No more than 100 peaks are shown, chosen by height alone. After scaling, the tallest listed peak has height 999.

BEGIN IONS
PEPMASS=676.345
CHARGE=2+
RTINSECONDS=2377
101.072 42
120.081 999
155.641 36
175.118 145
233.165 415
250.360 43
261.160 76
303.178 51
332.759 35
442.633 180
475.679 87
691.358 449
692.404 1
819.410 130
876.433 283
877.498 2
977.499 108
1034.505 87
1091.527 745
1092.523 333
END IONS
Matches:
1. LFGGTGQGTMVQR: 0.99
PTMs: none | Formula: C57H94N18O18S | Calculated mass: 1350.6714 Da | Backbone bonds with an ion: 8 of 12
Annotation: imm(Q) at 101.07; imm(F) at 120.08; y1+ at 175.12; a2+ at 233.17; b2+ at 261.16; y2+ at 303.18; y6+ at 691.36; b9+ at 819.41; y8+ at 876.43; y9+ at 977.50; y10+ at 1034.51; y11+ at 1091.53; y11+ M+1 at 1092.52

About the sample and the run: Proteins were digested with trypsin. The instrument used was Q Exactive.